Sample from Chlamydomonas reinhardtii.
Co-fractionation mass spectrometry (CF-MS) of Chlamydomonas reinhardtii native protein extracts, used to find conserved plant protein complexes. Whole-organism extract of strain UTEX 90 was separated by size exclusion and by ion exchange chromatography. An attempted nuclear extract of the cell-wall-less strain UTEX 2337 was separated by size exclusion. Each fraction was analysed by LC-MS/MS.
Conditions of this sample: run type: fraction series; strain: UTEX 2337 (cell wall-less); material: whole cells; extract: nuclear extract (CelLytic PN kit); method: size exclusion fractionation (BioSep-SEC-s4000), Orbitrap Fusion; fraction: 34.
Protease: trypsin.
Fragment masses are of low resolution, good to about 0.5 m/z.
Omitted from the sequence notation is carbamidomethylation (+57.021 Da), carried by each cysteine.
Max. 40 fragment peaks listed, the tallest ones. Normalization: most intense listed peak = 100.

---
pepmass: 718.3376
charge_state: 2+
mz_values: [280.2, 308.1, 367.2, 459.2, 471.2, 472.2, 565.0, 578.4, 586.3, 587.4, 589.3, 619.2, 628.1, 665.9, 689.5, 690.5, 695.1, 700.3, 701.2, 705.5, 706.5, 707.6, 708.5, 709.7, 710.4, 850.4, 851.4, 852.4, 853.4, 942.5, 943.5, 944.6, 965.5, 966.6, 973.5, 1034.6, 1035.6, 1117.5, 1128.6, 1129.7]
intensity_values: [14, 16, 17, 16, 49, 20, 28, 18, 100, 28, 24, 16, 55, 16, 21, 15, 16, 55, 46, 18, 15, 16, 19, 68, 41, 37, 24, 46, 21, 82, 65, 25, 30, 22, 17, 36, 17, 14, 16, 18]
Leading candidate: CFYLEHPAVSGR
Assignment confidence: fairly high
Mods: only the fixed ones | Formula: C64H94N18O18S | Monoisotopic mass: 1434.6714 Da | Precursor error: -7.5 ppm | Precursor neutral mass: 1434.661 Da | Residues whose order the peaks leave open: C1-F2, E5-H6, P7-V9, S10-R12
Identified fragments:
  586.3 y6
  852.4 y8
  965.5 y9
  1128.6 y10
  565.0 y10++
  308.1 b2
  471.2 b3
  850.4 b6
  1117.5 b9
  705.5 y7-H2O
  280.2 a2
  709.7 parent-H2O++
  587.4 y6 M+1
  851.4 b6 M+1
  853.4 y8 M+1
  966.6 y9 M+1